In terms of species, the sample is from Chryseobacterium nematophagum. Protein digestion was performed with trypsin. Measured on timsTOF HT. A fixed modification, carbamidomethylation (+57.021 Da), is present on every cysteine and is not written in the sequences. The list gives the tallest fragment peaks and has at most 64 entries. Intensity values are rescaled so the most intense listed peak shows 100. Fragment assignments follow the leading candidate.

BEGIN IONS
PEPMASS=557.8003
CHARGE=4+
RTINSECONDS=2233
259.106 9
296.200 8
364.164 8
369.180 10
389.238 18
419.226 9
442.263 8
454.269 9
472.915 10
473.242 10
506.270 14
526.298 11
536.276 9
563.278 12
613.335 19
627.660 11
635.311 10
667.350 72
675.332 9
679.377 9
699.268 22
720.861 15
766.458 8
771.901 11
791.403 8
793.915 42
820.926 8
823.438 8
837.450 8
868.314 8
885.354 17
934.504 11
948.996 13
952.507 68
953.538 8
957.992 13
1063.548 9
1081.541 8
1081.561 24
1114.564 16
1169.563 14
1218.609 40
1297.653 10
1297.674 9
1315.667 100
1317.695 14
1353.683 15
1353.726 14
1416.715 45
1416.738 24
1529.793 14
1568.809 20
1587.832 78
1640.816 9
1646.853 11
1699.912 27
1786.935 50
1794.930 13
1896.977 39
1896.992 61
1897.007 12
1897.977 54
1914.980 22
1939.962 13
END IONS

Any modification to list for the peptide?
No.

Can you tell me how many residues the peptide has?
20 residues.

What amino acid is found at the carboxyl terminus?
Lysine, K.

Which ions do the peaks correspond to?
1315.667,y11
952.507,y8
1897.977,y17-NH3
1786.935,y16
1416.715,y12
793.915,y14^2
1218.609,y10
1896.977,y17-H2O
1699.912,y15
1081.561,y9
1914.980,y17
1568.809,y14-H2O
613.335,y5
389.238,y3
1529.793,y13
948.996,y17-H2O^2
957.992,y17^2
526.298,y4
934.504,y8-H2O
1297.653,y11-H2O
472.915,y12^3
419.226,y7-H2O^2
1063.548,y9-H2O
442.263,b4
364.164,internal PHE
837.450,y7-H2O
296.200,b3-H2O

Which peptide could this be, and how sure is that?
- ITVQSIGLTPHEPLESHIEK - 0.99

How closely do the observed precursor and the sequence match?
Computed m/z 557.8035, giving -5.7 ppm error.

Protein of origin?
Ribosome-associated translation inhibitor RaiA (D1631_17150, A0A3M7L9B3), residues 3 to 22.

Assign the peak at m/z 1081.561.
Ion: y9. m/z: 1081.561. Corresponds to the last 9 residues (EPLESHIEK), charge 1+.

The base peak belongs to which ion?
It is y11 at m/z 1315.667: the last 11 residues (PHEPLESHIEK), charge 1+.